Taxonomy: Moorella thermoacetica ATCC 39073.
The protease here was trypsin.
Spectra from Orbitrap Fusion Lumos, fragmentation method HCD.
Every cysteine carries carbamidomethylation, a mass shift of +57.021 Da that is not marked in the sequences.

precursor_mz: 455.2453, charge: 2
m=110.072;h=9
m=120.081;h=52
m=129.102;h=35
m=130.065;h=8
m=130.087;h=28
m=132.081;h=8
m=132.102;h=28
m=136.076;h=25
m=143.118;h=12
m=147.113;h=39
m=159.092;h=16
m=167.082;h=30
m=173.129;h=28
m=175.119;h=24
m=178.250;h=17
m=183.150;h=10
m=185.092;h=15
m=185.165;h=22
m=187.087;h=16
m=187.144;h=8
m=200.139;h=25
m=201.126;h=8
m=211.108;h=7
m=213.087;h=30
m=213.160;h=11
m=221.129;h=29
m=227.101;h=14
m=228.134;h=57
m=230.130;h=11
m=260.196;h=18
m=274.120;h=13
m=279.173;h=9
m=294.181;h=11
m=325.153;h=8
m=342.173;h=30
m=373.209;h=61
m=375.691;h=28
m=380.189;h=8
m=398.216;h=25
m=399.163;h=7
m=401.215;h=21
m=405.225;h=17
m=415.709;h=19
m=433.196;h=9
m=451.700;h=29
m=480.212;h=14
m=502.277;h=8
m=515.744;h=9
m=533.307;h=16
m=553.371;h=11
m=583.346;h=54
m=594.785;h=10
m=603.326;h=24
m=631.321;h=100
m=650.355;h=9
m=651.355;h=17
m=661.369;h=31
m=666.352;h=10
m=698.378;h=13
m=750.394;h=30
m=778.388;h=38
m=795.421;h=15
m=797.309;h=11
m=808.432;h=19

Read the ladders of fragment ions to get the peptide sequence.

The precursor is at m/z 455.2453, its charge is 2+, and its neutral mass is 908.476 Da.

In the y series, reading runs from the C-terminus and begins at water plus a proton (19.018):
y1 132.102: +113.084 = L/I
y2 279.173: +147.071 = F
y? 661.369: +382.196 = a stretch of undetermined residues
y? 808.432: +147.063 = F
What is left from the last y ion to MH+: 101.05 = T

b series from the N-terminal end, starting value H+ (1.007):
b? 405.225: +404.218 = a stretch of undetermined residues
b? 502.277: +97.052 = P
b? 631.321: +129.044 = E
b? 778.388: +147.067 = F
Beyond the last b ion, up to the whole peptide (MH+, less water): 113.08 = L/I

Between the cleavages of b 405.225 and y 661.369, by the precursor mass: 156.10 = R

The assignment is TFRPEFL, and calculation gives its mass as 908.476 Da. The steps do not tell L from I, so the letters chosen there are not shown by the ladders.

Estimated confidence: 98%
Matched peaks:
ion	m/z
b5	631.321
Imm-F	120.081
b6	778.388
y5	661.369
a6	750.394
a2	221.129
y1	132.102
a5	603.326
y6	808.432
b3	405.225
y2	279.173
b4	502.277